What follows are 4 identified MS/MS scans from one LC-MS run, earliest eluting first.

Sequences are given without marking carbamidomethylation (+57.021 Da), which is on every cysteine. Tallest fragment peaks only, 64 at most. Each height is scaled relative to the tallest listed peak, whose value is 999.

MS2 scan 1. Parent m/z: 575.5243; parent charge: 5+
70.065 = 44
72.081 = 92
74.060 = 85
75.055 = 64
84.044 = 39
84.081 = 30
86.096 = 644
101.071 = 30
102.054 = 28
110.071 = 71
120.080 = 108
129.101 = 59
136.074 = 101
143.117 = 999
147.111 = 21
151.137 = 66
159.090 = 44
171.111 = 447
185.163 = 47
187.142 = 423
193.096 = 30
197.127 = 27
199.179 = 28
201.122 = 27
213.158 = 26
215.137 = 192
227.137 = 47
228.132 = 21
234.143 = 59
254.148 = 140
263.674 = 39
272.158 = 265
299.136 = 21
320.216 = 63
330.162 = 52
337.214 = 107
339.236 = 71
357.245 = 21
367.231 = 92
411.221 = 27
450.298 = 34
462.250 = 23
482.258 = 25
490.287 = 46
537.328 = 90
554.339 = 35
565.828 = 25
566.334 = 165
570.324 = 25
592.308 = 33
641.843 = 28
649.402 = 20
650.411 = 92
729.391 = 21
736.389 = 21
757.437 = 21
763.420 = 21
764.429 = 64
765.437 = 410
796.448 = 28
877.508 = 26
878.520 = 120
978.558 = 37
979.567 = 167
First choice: GIRNLLESYHVPELIKDAHLLVESK [fairly confident]
Ions assigned:
- 147.11: y1+
- 74.06: y1++
- 234.14: y2+
- 462.25: y4+
- 570.32: y10++
- 796.45: y14++
- 736.39: y19+++
- 171.11: b2+
- 554.34: b5+
- 592.31: b10++
- 641.84: b11++
- 729.39: b19+++
- 129.10: y1-H2O+
- 649.40: b6-H2O+
- 143.12: a2+
- 185.16: int(LV-CO)
- 197.13: int(VP)
- 213.16: int(LV)
- 228.13: int(NL)
- 330.16: int(LES)
- 70.07: imm(P)
- 72.08: imm(V)
- 84.04: imm(E-H2O)
- 84.08: imm(K-NH3)
- 86.10: imm(L/I)
- 102.05: imm(E)
- 110.07: imm(H)
- 136.07: imm(Y)

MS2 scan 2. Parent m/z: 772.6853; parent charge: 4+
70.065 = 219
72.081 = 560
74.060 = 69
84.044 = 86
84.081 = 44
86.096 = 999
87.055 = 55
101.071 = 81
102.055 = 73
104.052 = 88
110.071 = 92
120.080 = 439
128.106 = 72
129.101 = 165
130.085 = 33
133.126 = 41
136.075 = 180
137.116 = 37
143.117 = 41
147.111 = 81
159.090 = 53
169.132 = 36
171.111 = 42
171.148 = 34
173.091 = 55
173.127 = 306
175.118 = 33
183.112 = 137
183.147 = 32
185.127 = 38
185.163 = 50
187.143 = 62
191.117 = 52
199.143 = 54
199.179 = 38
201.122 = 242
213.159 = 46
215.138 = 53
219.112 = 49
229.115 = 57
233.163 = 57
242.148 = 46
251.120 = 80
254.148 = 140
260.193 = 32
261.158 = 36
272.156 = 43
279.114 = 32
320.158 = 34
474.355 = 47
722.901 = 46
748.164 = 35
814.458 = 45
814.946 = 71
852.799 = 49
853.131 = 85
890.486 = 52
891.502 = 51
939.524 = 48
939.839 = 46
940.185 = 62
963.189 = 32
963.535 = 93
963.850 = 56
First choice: VTAFLDDLSQKLKPLGEAEREFILNLK [fairly confident]
Ions assigned:
- 147.11: y1+
- 74.06: y1++
- 260.19: y2+
- 814.95: y14++
- 814.46: y21+++
- 852.80: y22+++
- 890.49: y23+++
- 939.52: y24+++
- 963.19: y25+++
- 201.12: b2+
- 272.16: b3+
- 129.10: y1-H2O+
- 130.09: y1-NH3+
- 183.11: b2-H2O+
- 254.15: b3-H2O+
- 173.13: a2+
- 143.12: int(LG-CO)
- 171.11: int(LG)
- 173.09: int(TA)
- 191.12: int(AF-CO)
- 219.11: int(AF)
- 229.12: int(LD)
- 233.16: int(FL-CO)
- 261.16: int(FL)
- 320.16: int(TAF)
- 70.07: imm(P)
- 72.08: imm(V)
- 84.04: imm(E-H2O)
- 84.08: imm(K-NH3)
- 86.10: imm(L/I)
- 87.06: imm(N)
- 101.07: imm(Q)
- 102.06: imm(E)
- 120.08: imm(F)
- 853.13: y22+++ M+1

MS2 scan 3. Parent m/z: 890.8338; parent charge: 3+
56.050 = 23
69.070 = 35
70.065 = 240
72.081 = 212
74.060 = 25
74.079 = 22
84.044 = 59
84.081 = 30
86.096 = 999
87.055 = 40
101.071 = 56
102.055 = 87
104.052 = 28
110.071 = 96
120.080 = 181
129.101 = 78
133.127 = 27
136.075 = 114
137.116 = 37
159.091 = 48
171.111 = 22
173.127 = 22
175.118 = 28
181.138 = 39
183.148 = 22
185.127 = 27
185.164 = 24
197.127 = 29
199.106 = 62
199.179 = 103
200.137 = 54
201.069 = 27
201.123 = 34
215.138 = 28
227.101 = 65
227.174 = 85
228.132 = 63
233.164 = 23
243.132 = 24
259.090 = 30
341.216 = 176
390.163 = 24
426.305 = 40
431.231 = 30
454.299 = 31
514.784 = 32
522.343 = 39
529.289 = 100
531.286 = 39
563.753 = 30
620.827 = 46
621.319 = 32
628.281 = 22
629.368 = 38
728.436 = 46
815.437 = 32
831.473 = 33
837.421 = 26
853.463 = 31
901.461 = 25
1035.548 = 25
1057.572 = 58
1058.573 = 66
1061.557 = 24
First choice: ILNIFGVIKGFVEPDHYVVVGAQR [fairly confident]
Ions assigned:
- 175.12: y1+
- 431.23: y4+
- 629.37: y6+
- 728.44: y7+
- 514.78: y9++
- 1035.55: y19++
- 815.44: y22+++
- 227.17: b2+
- 341.22: b3+
- 454.30: b4+
- 199.18: a2+
- 426.31: a4+
- 199.11: int(EP-CO)
- 200.14: int(LN-CO)
- 227.10: int(EP)
- 228.13: int(LN)
- 70.07: imm(P)
- 72.08: imm(V)
- 84.04: imm(E-H2O)
- 84.08: imm(K-NH3)
- 86.10: imm(L/I)
- 87.06: imm(N)
- 101.07: imm(Q)
- 102.06: imm(E)
- 110.07: imm(H)
- 120.08: imm(F)
- 136.08: imm(Y)

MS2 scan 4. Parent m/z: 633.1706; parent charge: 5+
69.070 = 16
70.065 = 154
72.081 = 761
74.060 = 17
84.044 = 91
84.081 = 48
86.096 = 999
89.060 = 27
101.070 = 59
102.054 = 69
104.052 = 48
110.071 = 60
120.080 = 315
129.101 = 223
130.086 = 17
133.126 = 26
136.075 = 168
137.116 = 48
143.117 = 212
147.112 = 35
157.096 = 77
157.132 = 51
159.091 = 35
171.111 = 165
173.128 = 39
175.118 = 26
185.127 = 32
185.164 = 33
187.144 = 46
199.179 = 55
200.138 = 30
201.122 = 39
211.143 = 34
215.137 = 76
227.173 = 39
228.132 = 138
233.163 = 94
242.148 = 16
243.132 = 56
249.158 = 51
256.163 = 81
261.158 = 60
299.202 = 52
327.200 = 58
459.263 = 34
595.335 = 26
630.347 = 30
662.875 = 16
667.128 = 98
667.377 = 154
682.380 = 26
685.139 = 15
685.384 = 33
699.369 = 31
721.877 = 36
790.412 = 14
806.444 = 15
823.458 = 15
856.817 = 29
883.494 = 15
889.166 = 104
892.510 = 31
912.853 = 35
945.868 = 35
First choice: VAGVVAPTLPREDLEKIIAHFLIQQYLK [fairly confident]
Ions assigned:
- 147.11: y1+
- 74.06: y1++
- 595.34: y9++
- 856.82: y21+++
- 889.17: y22+++
- 912.85: y23+++
- 945.87: y24+++
- 171.11: b2+
- 228.13: b3+
- 327.20: b4+
- 129.10: y1-H2O+
- 130.09: y1-NH3+
- 143.12: a2+
- 200.14: a3+
- 157.10: int(GV)
- 157.13: int(IA-CO)
- 185.13: int(IA)
- 187.14: int(TL-CO)
- 199.18: int(II-CO)
- 211.14: int(LP)
- 215.14: int(TL)
- 227.17: int(II)
- 233.16: int(FL-CO)
- 242.15: int(IQ)
- 243.13: int(LE)
- 256.16: int(GVV)
- 261.16: int(FL)
- 70.07: imm(P)
- 72.08: imm(V)
- 84.04: imm(E-H2O)
- 84.08: imm(K-NH3)
- 86.10: imm(L/I)
- 101.07: imm(Q)
- 102.05: imm(E)
- 110.07: imm(H)
- 120.08: imm(F)
- 136.08: imm(Y)

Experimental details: In terms of species, the sample is from Homo sapiens. The sample: strain: U2OS; material: cells; method: SILAC labelling, Q Exactive. Cleaved with trypsin. The data were collected using HCD fragmentation.